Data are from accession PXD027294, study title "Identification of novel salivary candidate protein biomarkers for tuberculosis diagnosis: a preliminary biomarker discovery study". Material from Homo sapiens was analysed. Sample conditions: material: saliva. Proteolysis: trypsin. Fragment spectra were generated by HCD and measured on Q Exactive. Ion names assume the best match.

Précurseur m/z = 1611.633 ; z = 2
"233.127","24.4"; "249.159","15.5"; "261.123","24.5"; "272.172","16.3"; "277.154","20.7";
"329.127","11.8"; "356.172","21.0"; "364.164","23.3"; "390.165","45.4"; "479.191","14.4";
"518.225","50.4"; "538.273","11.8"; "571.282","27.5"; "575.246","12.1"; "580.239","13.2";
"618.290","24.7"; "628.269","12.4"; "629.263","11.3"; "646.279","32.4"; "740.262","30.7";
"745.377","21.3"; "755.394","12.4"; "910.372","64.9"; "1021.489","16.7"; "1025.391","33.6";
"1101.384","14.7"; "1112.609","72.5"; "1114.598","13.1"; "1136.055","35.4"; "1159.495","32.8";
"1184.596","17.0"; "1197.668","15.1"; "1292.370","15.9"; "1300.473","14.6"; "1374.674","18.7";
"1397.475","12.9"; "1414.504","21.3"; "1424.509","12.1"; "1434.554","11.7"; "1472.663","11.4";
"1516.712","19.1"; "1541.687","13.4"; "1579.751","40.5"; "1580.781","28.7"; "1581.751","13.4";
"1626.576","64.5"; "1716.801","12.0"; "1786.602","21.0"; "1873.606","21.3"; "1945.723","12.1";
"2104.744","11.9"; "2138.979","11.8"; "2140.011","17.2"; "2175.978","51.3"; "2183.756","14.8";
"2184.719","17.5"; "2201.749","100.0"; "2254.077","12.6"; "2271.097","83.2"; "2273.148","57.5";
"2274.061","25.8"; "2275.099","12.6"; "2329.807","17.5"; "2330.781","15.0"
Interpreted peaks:
ion	m/z
y3 +GC(+57.02)K	364.164
y4 +N(+0.98)	479.191
y5 +T	580.239
y6 +C(+57.02)	740.262
y8 +GL	910.372
y9 +D	1025.391
y11 +C(+57.02)D	1300.473
y12 +N	1414.504
y14 +PD	1626.576
y15 +C(+57.02)	1786.602
y18 +C(+57.02)AS	2104.744
y19 +P	2201.749
y19²⁺	1101.384
y21 +GA	2329.807
b2 +LY	277.154
b9	1021.489
y12-NH3	1397.475
y19-H2O	2183.756
y19-NH3	2184.719
a2	249.159
int(APC(+57.02))	329.127
int(PYE)	390.165
int(PYEQ)	518.225
int(PYEQG)	575.246
int(PYEQGA)	646.279
Best match: LYVPYEQGAPC(+57.02)ASC(+57.02)PDNC(+57.02)DDGLC(+57.02)TN(+0.98)GC(+57.02)K [confident, 99%]
PTMs: carbamidomethylation on C11, carbamidomethylation on C14, carbamidomethylation on C18, carbamidomethylation on C23, deamidation on N25 and carbamidomethylation on C27 | Elemental formula: C130H196N36O50S5 | Calculated monoisotopic mass: 3221.2505 Da | Explained intensity: 43% | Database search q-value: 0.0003 | From protein: Cysteine-rich secretory protein 3 (CRISP3, P54108) | Organism: Homo sapiens | Neutral mass: 3221.251 Da | Order taken from the database: L1-Y2, V3-Q7, G8-A9, C11-S13, P15-D16, C18-D19, G21-L22, G26-K28